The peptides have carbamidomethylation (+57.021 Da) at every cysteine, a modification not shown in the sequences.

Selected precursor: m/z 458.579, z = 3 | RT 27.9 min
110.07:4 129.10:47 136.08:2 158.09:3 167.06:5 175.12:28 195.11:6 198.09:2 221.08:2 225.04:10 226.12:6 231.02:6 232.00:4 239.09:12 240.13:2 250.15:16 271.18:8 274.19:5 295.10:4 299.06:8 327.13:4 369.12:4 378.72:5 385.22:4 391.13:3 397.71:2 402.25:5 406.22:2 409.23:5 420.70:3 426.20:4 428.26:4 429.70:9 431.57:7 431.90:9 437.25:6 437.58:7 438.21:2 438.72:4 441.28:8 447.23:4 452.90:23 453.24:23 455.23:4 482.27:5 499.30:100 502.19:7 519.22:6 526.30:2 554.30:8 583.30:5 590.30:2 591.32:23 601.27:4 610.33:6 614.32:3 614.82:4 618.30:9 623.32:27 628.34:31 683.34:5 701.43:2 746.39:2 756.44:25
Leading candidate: KGGM(ox)EVKEPQVR (99%)
Modifications: oxidation on M4
Molecular formula: C57H100N18O19S
Theoretical neutral mass: 1372.7133 Da
Backbone bonds with an ion: 8 of 11
From protein: Diphthine methyltransferase (DPH7, Q9BTV6)
Protein positions: 51-62
Protein's organism: Homo sapiens
Neutral mass: 1372.715 Da
Order not shown by the fragments: G2-E5
Peak assignments:
y1-NH3 158.09
y1 175.12
b3-NH3 226.12
y4++ 250.15
y2 274.19
y6++ 378.72
y3-NH3 385.22
int. GGM(ox)E 391.13
y3 402.25
y7++ 428.26
b8-NH3++ 429.70
precursor-CH4SO+++ 437.25
precursor-CH4SO+++ M+1 437.58
precursor-NH3+++ 452.90
precursor-NH3+++ M+1 453.24
y4-NH3 482.27
y4 499.30
b5-NH3 502.19
b5 519.22
b6-CH4SO 554.30
a6 590.30
y11-CH4SO++ 591.32
b6-NH3 601.27
y5-H2O 610.33
y11-H2O++ 614.32
y11-H2O++ M+1 614.82
b6 618.30
y11++ 623.32
y5 628.34
b7 746.39
y6 756.44

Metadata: The sample was sourced from Homo sapiens. Fragmentation was carried out by HCD.